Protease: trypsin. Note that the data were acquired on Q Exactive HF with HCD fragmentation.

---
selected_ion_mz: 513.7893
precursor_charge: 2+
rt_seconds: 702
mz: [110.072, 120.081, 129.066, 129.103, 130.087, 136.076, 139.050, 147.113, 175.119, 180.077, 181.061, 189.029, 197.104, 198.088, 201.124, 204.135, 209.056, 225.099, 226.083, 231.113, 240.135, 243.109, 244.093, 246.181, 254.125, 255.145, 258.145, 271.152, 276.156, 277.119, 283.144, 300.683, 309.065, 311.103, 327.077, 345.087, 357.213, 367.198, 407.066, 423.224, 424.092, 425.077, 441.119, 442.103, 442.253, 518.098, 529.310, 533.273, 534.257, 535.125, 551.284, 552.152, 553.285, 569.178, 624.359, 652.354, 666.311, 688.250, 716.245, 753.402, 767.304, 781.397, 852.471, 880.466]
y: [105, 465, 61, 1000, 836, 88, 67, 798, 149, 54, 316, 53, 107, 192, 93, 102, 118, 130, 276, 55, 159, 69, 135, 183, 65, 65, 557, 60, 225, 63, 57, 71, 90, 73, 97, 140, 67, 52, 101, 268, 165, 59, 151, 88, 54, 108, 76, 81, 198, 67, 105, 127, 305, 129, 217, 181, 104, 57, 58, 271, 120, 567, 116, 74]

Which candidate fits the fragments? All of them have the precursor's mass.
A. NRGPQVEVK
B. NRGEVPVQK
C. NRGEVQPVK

Option A. Ion matches (b and y): 7 for A, 3 for B and 5 for C.

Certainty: 0.99
Peak assignments:
- y1-H2O, 129.103
- y1-NH3, 130.087
- y1, 147.113
- y2, 246.181
- b2-NH3, 254.125
- b2, 271.152
- y3-H2O, 357.213
- b5, 553.285
- a6, 624.359
- b6, 652.354
- a7, 753.402
- b7, 781.397
- a8, 852.471
- b8, 880.466